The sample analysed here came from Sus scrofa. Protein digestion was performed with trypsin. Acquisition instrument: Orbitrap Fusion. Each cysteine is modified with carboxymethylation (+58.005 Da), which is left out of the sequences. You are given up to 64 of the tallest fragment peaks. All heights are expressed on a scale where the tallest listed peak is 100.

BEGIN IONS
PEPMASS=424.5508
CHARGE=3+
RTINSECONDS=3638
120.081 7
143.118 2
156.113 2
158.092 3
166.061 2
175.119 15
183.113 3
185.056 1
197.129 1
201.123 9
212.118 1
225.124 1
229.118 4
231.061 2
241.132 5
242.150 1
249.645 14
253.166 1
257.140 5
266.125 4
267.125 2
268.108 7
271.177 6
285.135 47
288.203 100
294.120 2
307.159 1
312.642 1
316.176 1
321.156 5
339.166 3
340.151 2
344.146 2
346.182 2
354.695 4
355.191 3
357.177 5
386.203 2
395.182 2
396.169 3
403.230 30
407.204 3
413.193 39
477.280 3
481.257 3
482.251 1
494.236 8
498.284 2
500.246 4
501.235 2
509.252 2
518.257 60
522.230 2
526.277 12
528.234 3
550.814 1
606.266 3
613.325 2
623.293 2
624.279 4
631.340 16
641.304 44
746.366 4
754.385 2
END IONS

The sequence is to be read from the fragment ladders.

The 3+ precursor ion, m/z 424.5508, has neutral mass 1270.631 Da.

From a start of water plus a proton (19.018), the y ions read from the C-terminal end:
y1 175.119: +156.101 = R
y2 288.203: +113.084 = L/I
y3 403.230: +115.027 = D
y4 518.257: +115.027 = D
y5 631.340: +113.083 = L/I
y6 746.366: +115.026 = D
The last y ion falls 525.27 short of MH+, which corresponds to an open gap

b ions, from the N-terminus, starting at a proton (1.007):
b2 285.135: +284.128 = a gap that may be F + H (this step gives no order)
b3 413.193: +128.058 = Q
b4 526.277: +113.084 = L/I
b5 641.304: +115.027 = D
b6 754.385: +113.081 = L/I

From these steps alone: (284.128 Da)QLDLDDLR. L = Leu or Ile.

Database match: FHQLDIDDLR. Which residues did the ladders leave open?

- FH: calculated 284.127, observed 284.128
Whole peptide: calculated 1270.631 Da, measured 1270.631.

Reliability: 0.99
Peak assignments: 175.119 y1, 288.203 y2, 403.230 y3, 518.257 y4, 631.340 y5, 316.176 y5(2+), 746.366 y6, 285.135 b2, 413.193 b3, 526.277 b4, 641.304 b5, 321.156 b5(2+), 754.385 b6, 158.092 y1-17, 271.177 y2-17, 386.203 y3-17, 500.246 y4-18, 501.235 y4-17, 613.325 y5-18, 267.125 b2-18, 395.182 b3-18, 396.169 b3-17, 509.252 b4-17, 623.293 b5-18, 624.279 b5-17, 312.642 b5-17(2+), 257.140 a2, 498.284 a4, 201.123 int(LD-28), 229.118 int(LD), 231.061 int(DD), 242.150 int(QL), 266.125 int(HQ), 344.146 int(DID), 357.177 int(QLD), 494.236 int(HQLD), 120.081 imm(F)